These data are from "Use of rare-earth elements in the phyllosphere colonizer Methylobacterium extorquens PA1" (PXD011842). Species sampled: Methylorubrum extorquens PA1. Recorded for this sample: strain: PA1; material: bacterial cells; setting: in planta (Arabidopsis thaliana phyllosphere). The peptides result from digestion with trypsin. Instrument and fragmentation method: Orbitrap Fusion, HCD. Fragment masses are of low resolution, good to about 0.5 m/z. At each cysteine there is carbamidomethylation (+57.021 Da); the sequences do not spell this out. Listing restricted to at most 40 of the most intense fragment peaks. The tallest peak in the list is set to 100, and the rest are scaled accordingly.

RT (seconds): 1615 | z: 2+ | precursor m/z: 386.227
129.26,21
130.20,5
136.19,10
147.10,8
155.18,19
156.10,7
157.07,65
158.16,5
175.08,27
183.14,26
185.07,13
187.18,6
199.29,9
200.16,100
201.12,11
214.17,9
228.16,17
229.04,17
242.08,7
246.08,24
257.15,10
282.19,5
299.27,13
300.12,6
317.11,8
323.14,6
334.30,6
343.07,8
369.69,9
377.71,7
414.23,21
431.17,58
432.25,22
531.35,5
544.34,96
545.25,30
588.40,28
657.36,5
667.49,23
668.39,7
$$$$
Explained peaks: 175.08 = y1 +R; 246.08 = y2 +A; 317.11 = y3 +A; 431.17 = y4 +N; 544.34 = y5 +L; 657.36 = y6 +L; 228.16 = b2 +NL; 157.07 = y1-H2O; 323.14 = b3-H2O; 200.16 = a2; 432.25 = y4 isotope; 545.25 = y5 isotope
Peptide: NLLNAAR
Estimated probability: 99%
Modified residues: none
Molecular formula: C32H58N12O10
Share of listed intensity explained: 59%
Residues whose order the peaks leave open: none